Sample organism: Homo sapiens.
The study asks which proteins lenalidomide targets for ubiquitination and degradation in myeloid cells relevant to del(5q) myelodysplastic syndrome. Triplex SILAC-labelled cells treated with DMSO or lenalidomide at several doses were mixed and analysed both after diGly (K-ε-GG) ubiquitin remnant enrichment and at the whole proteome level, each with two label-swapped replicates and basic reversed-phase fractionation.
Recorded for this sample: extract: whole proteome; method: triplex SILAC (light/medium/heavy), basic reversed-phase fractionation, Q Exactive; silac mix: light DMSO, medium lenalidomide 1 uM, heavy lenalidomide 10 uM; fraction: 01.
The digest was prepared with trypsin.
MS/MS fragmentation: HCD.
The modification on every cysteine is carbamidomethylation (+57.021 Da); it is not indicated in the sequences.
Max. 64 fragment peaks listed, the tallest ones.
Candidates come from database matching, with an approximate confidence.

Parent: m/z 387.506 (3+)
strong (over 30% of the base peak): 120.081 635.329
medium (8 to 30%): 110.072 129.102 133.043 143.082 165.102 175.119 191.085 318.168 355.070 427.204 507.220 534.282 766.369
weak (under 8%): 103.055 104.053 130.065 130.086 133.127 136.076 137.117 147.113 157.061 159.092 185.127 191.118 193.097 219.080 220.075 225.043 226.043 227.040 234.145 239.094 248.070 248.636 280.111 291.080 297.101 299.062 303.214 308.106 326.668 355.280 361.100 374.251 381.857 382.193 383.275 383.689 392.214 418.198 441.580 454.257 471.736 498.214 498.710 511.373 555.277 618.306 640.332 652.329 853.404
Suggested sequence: FCSMTCAKR
Est. probability: 99%
Other candidates: none close
PTMs: only the fixed ones
Formula: C46H77N15O14S3
Labelled peaks: 120.081 = Imm-F, 635.329 = y(5), 534.282 = y(4), 427.204 = y(7)++, 191.085 = SM-CO internal, 175.119 = y(1), 507.220 = y(8)++, 766.369 = y(6), 318.168 = y(5)++, 133.043 = Imm-C(cam), 374.251 = y(3), 248.070 = CS internal, 383.689 = y(6)++, 104.053 = Imm-M, 220.075 = CS-CO internal, 853.404 = y(7), 219.080 = SM internal, 498.710 = y(8)-NH3++, 418.198 = y(7)-H2O++, 498.214 = y(8)-H2O++, 303.214 = y(2), 308.106 = b(2), 280.111 = a(2), 618.306 = y(5)-NH3